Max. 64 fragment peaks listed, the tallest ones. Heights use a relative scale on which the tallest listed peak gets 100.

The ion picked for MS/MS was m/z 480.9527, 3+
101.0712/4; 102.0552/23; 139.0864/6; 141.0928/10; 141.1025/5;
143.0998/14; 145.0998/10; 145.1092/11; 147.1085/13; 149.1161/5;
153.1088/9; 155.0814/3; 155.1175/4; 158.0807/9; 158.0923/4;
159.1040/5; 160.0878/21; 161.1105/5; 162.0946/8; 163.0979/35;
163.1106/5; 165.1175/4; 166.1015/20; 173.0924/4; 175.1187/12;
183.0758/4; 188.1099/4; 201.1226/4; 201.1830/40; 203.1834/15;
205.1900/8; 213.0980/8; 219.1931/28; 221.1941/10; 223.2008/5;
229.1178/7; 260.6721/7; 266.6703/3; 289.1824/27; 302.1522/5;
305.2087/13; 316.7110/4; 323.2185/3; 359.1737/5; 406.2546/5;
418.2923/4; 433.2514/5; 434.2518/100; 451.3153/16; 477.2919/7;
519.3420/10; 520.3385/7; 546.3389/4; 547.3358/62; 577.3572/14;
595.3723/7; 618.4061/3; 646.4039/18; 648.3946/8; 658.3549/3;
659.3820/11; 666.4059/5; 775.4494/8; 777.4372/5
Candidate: [iTRAQ8plex]-EIVEAGSK[iTRAQ8plex] - 98%
Chemical formula: C49[13C]14H109N15[15N]2O20; Calculated mass: 1439.8445 Da; Matched intensity: 46%; Bonds covered: 6 of 7; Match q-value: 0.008
Marked peaks:
  434.2518 b(1)
  547.3358 b(2)
  289.1824 y(3)-H2O++
  102.0552 E immonium
  646.4039 b(3)
  451.3153 y(1)
  577.3572 y(3)-H2O
  305.2087 tag ion
  519.3420 a(2)
  775.4494 b(4)
  648.3946 y(4)-H2O
  260.6721 y(2)-H2O++
  520.3385 y(2)-H2O
  229.1178 internal-VE
  595.3723 y(3)
  666.4059 y(4)
  406.2546 a(1)
  777.4372 y(5)-H2O
  201.1226 internal-VE-CO
  618.4061 a(3)

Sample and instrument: Sample origin: Microcystis aeruginosa. The study asks how phosphorus limitation changes the proteome of the bloom-forming cyanobacterium Microcystis aeruginosa FACHB-905 and its microcystin production. Cultures were grown for 7 days at 5.4, 0.054 or 0 mg/L phosphorus, and biological replicates were combined in one 8-plex iTRAQ experiment. The runs are the 15 SCX fractions of that single labelled mixture. The sample: strain: FACHB-905; material: cells; medium: BG-11 with varied phosphorus; time: 7 days; mixed conditions: phosphorus 5.4 mg/L (2 replicates), 0.054 mg/L (3 replicates), 0 mg/L (3 replicates); fraction: SCX fraction 7. Peptides were generated by digestion with trypsin. Which instrument and fragmentation? Q Exactive HF and HCD.